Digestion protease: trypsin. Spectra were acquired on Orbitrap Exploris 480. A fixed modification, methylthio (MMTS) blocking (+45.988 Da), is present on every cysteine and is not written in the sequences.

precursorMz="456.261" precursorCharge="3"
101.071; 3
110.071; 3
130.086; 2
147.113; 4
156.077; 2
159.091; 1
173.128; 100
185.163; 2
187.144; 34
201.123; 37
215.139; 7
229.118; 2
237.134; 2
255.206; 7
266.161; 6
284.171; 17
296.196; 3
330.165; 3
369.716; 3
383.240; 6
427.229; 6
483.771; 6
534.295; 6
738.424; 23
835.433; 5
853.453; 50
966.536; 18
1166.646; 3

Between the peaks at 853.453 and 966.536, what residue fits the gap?
The separation is 113.083, consistent with leucine or isoleucine (L/I) at residue mass 113.084.

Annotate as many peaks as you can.
imm. Q 101.071, imm. H 110.071, y1-NH3 130.086, y1 147.113, a2 173.128, internal-TL-CO 187.144, b2 201.123, internal-TL 215.139, internal-LD 229.118, internal-VH 237.134, y2-H2O 266.161, y2 284.171, internal-TLD 330.165, y7(2+) 369.716, y3 383.240, y8(2+) 427.229, y9(2+) 483.771, y10(2+) 534.295, y7 738.424, y8-H2O 835.433, y8 853.453, y9 966.536, y11 1166.646

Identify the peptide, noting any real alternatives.
SLVTLDGGQLVHK 99%

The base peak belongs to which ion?
m/z 173.128 is a2: the first 2 residues (SL), charge 1+, minus CO.

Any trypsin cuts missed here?
None were missed.

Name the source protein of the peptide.
Fatty acid-binding protein, heart (EOD39_16569, A0A444V5K4, Acipenser ruthenus), residues 83 to 95; the same sequence is also encoded elsewhere (other genes: 1).